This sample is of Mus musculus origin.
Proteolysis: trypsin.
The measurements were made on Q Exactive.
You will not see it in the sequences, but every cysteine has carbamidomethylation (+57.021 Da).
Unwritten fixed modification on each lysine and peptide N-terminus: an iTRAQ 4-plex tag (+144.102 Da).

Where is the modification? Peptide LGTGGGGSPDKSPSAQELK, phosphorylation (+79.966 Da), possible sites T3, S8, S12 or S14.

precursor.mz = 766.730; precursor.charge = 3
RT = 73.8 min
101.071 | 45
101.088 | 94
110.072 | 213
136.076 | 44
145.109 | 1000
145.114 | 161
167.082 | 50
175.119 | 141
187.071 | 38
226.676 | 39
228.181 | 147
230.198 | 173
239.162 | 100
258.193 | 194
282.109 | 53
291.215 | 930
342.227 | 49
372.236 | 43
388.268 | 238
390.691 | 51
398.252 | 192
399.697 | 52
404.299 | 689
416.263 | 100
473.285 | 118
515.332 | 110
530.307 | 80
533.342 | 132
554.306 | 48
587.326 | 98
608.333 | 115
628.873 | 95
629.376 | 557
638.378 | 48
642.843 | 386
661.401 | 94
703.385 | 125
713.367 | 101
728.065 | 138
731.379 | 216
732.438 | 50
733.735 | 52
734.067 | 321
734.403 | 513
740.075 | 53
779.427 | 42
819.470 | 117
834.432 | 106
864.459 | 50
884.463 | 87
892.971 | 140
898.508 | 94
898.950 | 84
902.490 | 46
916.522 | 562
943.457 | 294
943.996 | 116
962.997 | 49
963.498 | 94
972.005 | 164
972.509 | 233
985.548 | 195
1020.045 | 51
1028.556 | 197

S12, not S14, is consistent with y6 at 819.470 and y7 at 916.522. ion(s): b11^2+ at 608.333, b8 at 731.379 and b10 at 943.457 | fits: S12 | does not fit: S8. b4 at 473.285, b8 at 731.379 and b10 at 943.457 can be explained by S12 but not by T3. The modification is located at S12, i.e. LGTGGGGSPDKS(ph)PSAQELK.

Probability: 99%
Annotation: 145.109 -> intact tag, 291.215 -> y1, 404.299 -> y2, 916.522 -> y7, 629.376 -> y9-98^2+, 734.403 -> parent-98^3+ isotope, 642.843 -> b12-98^2+, 734.067 -> parent-98^3+, 943.457 -> b10, 388.268 -> a3, 972.509 -> y18-98^2+ isotope, 731.379 -> b8, 985.548 -> y8-98, 258.193 -> b1, 398.252 -> b3-18, 230.198 -> a1, 972.005 -> y18-98^2+, 892.971 -> y16-98^2+, 533.342 -> y3, 703.385 -> a8, 473.285 -> b4, 819.470 -> y6, 608.333 -> b11^2+, 515.332 -> y3-18, 834.432 -> b16-98^2+, 713.367 -> b8-18, 416.263 -> b3, 587.326 -> b6, 661.401 -> y4, 898.508 -> y7-18, 898.950 -> b17-98^2+, 530.307 -> b5, 864.459 -> y15-98^2+, 732.438 -> y5, 101.071 -> immonium Q